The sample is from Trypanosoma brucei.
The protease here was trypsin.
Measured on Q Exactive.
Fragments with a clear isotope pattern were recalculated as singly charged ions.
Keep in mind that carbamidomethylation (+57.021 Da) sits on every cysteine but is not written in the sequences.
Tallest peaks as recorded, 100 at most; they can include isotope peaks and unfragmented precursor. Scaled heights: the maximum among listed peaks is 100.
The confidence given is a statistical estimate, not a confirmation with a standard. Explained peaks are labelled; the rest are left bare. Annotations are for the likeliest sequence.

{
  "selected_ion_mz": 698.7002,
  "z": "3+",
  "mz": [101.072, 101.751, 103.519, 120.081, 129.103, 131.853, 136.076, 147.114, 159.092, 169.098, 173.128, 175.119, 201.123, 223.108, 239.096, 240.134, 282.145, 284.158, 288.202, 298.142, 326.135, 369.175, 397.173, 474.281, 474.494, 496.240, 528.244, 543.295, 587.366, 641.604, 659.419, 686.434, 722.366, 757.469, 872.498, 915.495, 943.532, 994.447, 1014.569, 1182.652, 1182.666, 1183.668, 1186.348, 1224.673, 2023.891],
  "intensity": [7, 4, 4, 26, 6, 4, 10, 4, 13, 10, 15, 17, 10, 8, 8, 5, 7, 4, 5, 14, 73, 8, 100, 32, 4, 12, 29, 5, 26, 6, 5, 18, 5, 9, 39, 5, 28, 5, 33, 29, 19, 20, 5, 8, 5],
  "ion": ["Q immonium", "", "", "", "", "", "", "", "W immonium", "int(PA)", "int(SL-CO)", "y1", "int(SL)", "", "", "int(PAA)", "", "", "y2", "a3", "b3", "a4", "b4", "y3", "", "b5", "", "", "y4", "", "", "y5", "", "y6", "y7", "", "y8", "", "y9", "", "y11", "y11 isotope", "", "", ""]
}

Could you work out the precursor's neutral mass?
2093.079 Da, obtained as 3 × (m/z − 1.00728).

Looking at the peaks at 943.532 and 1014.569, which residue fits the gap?
The match is alanine (A): gap 71.037, residue mass 71.037.

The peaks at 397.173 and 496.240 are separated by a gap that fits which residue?
It works out to 99.067, which fits valine (V) (residue mass 99.068).

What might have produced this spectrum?
1) [-17.0265]-QDVAVSLTDPAAADAVLWLR | high, 99%

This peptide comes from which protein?
Uncharacterized protein (Tb10.61.3130, Q388M0), residues 470 to 489.

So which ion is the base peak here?
Ion: b4. m/z: 397.173. Corresponds to the first 4 residues (QDVA), charge 1+.

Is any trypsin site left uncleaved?
None.